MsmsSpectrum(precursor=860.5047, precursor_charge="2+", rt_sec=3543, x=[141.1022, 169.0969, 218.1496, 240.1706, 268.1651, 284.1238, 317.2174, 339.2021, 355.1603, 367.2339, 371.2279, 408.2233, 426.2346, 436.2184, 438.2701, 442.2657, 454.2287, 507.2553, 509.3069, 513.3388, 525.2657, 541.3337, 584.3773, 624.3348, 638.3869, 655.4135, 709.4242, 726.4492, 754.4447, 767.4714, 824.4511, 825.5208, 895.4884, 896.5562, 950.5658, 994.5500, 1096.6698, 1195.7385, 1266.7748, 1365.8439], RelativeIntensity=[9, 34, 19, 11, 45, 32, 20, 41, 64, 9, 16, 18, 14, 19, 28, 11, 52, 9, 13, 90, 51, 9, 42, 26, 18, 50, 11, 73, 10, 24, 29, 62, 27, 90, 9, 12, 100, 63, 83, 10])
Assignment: DAPAVAVK[Lactyl]AVAAAPVVAK
Estimated confidence: good
Other candidates: n/a
Mods: lactylation on K8 | Chemical formula: C78H134N20O23 | Precursor mass error: +1.0 ppm | Backbone bonds with an ion: 14 of 17 | Observed mass: 1718.995 Da | Stretches of unproven order: D1-A2, P14-V15, A17-K18
Peaks accounted for: 1096.6698 y11 | 513.3388 y5 | 896.5562 y10 | 1266.7748 y13 | 726.4492 y8 | 355.1603 b4 | 1195.7385 y12 | 825.5208 y9 | 454.2287 b5 | 525.2657 b6 | 655.4135 y7 | 268.1651 int. PAV | 584.3773 y6 | 339.2021 int. APAV | 169.0969 int. AP | 284.1238 b3 | 824.4511 b8 | 438.2701 int. PAVAV | 895.4884 b9 | 624.3348 b7 | 767.4714 y16++ | 317.2174 y3 | 436.2184 b5-H2O | 218.1496 y2 | 638.3869 y7-NH3 | 371.2279 int. AVK[Lactyl] | 426.2346 a5 | 994.5500 b10 | 442.2657 int. AVK[Lactyl]A | 709.4242 y8-NH3 | 1365.8439 y14 | 507.2553 b6-H2O | 141.1022 int. AP-CO | 367.2339 int. APVV

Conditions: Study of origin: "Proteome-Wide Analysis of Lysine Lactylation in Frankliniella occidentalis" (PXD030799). Species of origin: Frankliniella sp. BIOUG14947-G11. Sample conditions: material: whole insect; extract: anti-lactyllysine immunoaffinity enrichment. Enzymatic digestion was performed using trypsin. Peptides were fragmented with HCD and the spectra were recorded on Q Exactive HF.